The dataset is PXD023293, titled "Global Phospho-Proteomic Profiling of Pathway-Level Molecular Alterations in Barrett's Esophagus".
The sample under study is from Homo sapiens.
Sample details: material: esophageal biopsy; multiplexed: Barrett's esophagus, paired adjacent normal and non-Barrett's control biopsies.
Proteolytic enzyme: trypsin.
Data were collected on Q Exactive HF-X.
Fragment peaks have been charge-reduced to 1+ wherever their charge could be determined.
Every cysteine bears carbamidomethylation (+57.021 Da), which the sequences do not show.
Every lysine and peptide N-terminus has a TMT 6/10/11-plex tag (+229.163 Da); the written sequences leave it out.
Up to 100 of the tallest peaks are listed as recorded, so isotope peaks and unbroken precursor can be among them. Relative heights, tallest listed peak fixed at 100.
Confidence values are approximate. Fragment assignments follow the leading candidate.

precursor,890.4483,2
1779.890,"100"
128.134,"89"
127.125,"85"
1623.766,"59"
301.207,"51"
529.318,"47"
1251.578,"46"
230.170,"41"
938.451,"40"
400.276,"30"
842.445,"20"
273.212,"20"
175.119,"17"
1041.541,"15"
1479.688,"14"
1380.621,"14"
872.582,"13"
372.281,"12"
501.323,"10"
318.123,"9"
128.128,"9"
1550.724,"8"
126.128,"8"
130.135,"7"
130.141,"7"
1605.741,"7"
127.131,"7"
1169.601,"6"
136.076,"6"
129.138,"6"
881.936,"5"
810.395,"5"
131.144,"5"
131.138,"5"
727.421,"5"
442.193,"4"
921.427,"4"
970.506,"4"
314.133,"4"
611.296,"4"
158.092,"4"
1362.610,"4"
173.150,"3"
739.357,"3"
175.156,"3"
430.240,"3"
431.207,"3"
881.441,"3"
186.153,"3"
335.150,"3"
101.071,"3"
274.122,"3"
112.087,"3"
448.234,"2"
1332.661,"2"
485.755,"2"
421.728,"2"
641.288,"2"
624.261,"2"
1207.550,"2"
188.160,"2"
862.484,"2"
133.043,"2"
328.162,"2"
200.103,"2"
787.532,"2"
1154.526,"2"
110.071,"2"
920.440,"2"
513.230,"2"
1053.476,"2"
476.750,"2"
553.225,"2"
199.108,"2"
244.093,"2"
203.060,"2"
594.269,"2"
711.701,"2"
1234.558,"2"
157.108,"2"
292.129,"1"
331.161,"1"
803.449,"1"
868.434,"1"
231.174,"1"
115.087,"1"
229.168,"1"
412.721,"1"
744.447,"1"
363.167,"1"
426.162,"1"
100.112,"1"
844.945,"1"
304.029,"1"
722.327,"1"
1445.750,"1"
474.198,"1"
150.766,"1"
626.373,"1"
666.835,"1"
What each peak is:
175.119	y1 +R
335.150	y2 +C
448.234	y3 +L
611.296	y4 +Y
739.357	y5 +Q
810.395	y6 +A
938.451	y7 +Q
1053.476	y8 +D
1154.526	y9 +T
1251.578	y10 +P
1380.621	y11 +E
1479.688	y12 +V
301.207	b1 +A
400.276	b2 +V
529.318	b3 +E
626.373	b4 +P
727.421	b5 +T
842.445	b6 +D
970.506	b7 +Q
1041.541	b8 +A
1169.601	b9 +Q
1332.661	b10 +Y
1445.750	b11 +L
157.108	y1-H2O
158.092	y1-NH3
318.123	y2-NH3
431.207	y3-NH3
594.269	y4-NH3
722.327	y5-NH3
921.427	y7-NH3
1234.558	y10-NH3
1362.610	y11-H2O
273.212	a1
372.281	a2
501.323	a3
881.441	p-H2O^2+
881.936	p-NH3^2+
1779.890	p
199.108	int(PT)
200.103	int(QA)
244.093	int(DQ)
274.122	int(LC)
292.129	int(QY)
314.133	int(PTD)
328.162	int(QAQ)
363.167	int(AQY)
442.193	int(PTDQ)
513.230	int(PTDQA)
641.288	int(PTDQAQ)
101.071	imm(Q)
112.087	imm(R-NH3)
133.043	imm(C(cam))
136.076	imm(Y)
230.170	cleaved tag
126.128	reporter
127.125	reporter
127.131	reporter
128.128	reporter
128.134	reporter
129.138	reporter
130.135	reporter
130.141	reporter
131.138	reporter
131.144	reporter
231.174	cleaved tag M+1
Call: AVEPTDQAQYLCR (99%)
PTMs: only the fixed ones
Formula: C73[13C]4H123N20[15N]O25S
Calculated mass: 1778.8824 Da
Precursor error: -0.2 ppm
Backbone bonds with an ion: 12 of 12
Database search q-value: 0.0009
Protein: Basement membrane-specific heparan sulfate proteoglycan core protein (HSPG2, P98160)
Position in protein: 1922-1934
Peptide ends: one end was not made by the enzyme